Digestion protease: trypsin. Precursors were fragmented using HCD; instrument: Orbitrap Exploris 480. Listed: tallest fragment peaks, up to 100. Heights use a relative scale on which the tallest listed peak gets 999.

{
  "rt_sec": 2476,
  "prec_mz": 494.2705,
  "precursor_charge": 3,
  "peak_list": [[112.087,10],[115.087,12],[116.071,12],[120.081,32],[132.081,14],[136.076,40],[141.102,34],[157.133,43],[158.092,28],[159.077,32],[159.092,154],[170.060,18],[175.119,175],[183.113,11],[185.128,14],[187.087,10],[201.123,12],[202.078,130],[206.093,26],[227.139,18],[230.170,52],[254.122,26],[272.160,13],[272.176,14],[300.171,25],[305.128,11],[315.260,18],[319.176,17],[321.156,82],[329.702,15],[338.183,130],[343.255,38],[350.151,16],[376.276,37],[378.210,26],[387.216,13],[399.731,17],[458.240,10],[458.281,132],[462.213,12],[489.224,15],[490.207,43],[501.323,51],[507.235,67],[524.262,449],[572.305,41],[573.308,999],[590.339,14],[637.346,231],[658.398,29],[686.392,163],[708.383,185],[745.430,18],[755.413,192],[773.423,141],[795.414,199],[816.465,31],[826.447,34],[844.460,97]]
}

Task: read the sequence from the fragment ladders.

A neutral mass of 1479.790 Da follows from the precursor at m/z 494.2705 with charge 3+.

y ladder as read from the C-terminus, with water plus a proton (19.018) as the base:
y1 175.119: +156.101 = R
y2 338.183: +163.064 = Y
y3 524.262: +186.079 = W
y4 637.346: +113.084 = L/I
y5 708.383: +71.037 = A
y6 795.414: +87.031 = S
From: last y ion; to: whole peptide (MH+); difference: 685.38 = residues left unassigned

Reading from the N-terminal end, the b series starts at a proton (1.007):
b1 343.255: +342.248 = L/I with the terminal +229.16
b2 458.281: +115.026 = D
b3 573.308: +115.027 = D
b4 686.392: +113.084 = L/I
b5 773.423: +87.031 = S
b6 844.460: +71.037 = A

The matched peptide is [TMT6plex]-LDDISAIWYR, calculated mass 1479.792 Da. These steps cannot tell L from I.

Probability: 0.99
Assignments: 112.087 [R-NH3 immonium]; 136.076 [Y immonium]; 157.133 [int AI-CO]; 158.092 [y(1)-NH3]; 159.077 [int SA]; 159.092 [W immonium]; 175.119 [y(1)]; 183.113 [int IS-H2O]; 185.128 [int AI]; 201.123 [int IS]; 230.170 [intact tag]; 254.122 [y(3)-NH3 2+]; 272.160 [int ISA]; 272.176 [int IW-CO]; 300.171 [int IW]; 315.260 [a(1)]; 319.176 [y(4) 2+]; 321.156 [y(2)-NH3]; 338.183 [y(2)]; 343.255 [b(1)]; 350.151 [int WY]; 458.240 [int SAIW]; 458.281 [b(2)]; 507.235 [y(3)-NH3]; 524.262 [y(3)]; 573.308 [b(3)]; 637.346 [y(4)]; 658.398 [a(4)]; 686.392 [b(4)]; 708.383 [y(5)]; 745.430 [a(5)]; 755.413 [b(5)-H2O]; 773.423 [b(5)]; 795.414 [y(6)]; 816.465 [a(6)]; 826.447 [b(6)-H2O]; 844.460 [b(6)]